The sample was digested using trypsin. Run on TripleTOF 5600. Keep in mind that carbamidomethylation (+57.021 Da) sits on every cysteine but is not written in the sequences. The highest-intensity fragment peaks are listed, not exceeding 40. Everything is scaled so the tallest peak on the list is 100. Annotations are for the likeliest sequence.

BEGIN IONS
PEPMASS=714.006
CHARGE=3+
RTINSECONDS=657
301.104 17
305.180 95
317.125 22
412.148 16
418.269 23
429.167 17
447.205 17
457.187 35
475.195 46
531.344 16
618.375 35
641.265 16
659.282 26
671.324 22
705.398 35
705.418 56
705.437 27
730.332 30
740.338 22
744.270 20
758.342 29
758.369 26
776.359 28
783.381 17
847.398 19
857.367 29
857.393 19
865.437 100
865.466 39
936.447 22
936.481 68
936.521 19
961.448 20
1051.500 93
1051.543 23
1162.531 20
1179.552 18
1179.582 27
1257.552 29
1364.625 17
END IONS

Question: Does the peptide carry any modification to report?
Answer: None.

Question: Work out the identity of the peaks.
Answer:
m/z 305.180: y3
m/z 317.125: int(CGV)
m/z 418.269: y4
m/z 457.187: b5-H2O
m/z 475.195: b5
m/z 531.344: y5
m/z 618.375: y6
m/z 659.282: b7-H2O
m/z 705.418: y7
m/z 758.342: b8-H2O
m/z 776.359: b8
m/z 847.398: b9
m/z 865.437: y8
m/z 936.481: y9
m/z 961.448: b10
m/z 1051.500: y10
m/z 1162.531: y11-NH3
m/z 1179.582: y11
m/z 1257.552: b13-H2O
m/z 1364.625: y13

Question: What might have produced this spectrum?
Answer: GTCGVTTVANQDACSSLISAK [0.99]

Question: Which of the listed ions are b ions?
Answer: b5, b8, b9 and b10.

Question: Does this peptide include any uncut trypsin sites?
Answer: None present.

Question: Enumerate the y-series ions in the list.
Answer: y3, y4, y5, y6, y7, y8, y9, y10, y11 and y13.

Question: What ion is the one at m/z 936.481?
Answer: mz=936.481; ion=y9; description=the last 9 residues (ACSSLISAK), charge 1+